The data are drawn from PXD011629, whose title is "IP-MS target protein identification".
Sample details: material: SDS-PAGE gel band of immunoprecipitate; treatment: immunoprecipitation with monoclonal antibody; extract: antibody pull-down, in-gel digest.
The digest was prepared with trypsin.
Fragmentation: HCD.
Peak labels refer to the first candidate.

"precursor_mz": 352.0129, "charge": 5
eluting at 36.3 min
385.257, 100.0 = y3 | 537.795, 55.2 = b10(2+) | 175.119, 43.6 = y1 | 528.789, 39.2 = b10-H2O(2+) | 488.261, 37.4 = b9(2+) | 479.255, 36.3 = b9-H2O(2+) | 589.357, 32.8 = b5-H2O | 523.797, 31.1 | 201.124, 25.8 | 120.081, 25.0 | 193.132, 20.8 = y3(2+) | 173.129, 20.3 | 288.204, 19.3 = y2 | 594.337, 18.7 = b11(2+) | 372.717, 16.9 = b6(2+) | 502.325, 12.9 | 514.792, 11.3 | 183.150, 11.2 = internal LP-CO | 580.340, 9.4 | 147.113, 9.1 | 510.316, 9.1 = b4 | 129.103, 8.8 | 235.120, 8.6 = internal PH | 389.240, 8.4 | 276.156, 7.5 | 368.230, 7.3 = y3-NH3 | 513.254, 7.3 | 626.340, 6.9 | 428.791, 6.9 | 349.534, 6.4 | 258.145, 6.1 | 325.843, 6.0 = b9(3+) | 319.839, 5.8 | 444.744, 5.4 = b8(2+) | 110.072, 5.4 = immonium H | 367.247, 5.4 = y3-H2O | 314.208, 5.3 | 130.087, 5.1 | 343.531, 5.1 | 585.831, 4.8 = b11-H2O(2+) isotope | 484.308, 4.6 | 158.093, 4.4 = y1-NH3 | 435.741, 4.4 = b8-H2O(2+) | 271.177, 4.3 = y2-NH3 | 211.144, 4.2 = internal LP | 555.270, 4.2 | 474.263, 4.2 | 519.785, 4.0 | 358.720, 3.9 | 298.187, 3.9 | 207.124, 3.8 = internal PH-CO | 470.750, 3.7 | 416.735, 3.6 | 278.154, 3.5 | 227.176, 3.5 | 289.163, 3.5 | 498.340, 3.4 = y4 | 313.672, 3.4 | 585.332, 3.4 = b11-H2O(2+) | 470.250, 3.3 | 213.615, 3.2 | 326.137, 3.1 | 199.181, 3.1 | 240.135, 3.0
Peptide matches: {"RKPQPHSGSVLALPLR": 0.99}
PTMs: none
Molecular formula: C78H134N26O20
Precursor error: +0.8 ppm
Intensity explained: 64%
Cleavages seen: 10 of 15
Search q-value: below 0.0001
Protein match: Ribosomal oxygenase 1 (RIOX1, Q9H6W3)